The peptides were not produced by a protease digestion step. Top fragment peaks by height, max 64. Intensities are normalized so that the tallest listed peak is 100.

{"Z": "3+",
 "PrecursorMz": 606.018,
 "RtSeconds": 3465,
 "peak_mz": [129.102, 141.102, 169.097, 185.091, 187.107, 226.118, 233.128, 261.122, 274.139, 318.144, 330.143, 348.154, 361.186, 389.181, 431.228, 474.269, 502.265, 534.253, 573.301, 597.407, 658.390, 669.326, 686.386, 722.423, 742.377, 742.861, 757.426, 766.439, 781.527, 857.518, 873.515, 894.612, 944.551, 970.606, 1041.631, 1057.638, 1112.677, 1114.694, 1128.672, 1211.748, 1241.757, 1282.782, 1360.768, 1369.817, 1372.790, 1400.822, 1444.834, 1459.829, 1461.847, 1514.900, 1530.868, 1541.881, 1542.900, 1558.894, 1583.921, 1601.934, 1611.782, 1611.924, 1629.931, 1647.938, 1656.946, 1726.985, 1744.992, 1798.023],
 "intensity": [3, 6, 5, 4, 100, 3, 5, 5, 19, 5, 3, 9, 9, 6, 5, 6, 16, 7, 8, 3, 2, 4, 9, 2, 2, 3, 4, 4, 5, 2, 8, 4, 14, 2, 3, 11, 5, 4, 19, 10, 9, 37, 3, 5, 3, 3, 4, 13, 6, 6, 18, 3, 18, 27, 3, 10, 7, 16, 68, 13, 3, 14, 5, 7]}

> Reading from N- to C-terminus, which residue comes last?
A, that is, alanine.

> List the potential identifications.
- APGYLAIAKKVAVPYSPA (confidence 99%)

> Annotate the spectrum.
141.102 = a2, 169.097 = b2, 185.091 = int SP, 187.107 = y2, 226.118 = b3, 233.128 = int PY-CO, 261.122 = int PY, 274.139 = y3, 318.144 = int PGY, 330.143 = int PYS-H2O, 348.154 = int PYS, 361.186 = a4, 389.181 = b4, 431.228 = int PGYL, 474.269 = a5, 502.265 = b5, 534.253 = y5, 573.301 = b6, 658.390 = a7, 686.386 = b7, 757.426 = b8, 1112.677 = b11, 1282.782 = b13, 1514.900 = a15, 1542.900 = b15, 1601.934 = a16, 1611.924 = b16-H2O, 1629.931 = b16, 1647.938 = y16, 1726.985 = b17, 1744.992 = y17

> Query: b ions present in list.
b2, b3, b4, b5, b6, b7, b8, b11, b13, b15, b16 and b17.

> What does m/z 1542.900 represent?
The ion observed at m/z 1542.900 is b15. It represents the first 15 residues (APGYLAIAKKVAVPY), charge 1+.

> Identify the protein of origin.
Carboxypeptidase E (CPE, P04836), residues 424 to 441.

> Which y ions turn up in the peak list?
y2, y3, y5, y16 and y17.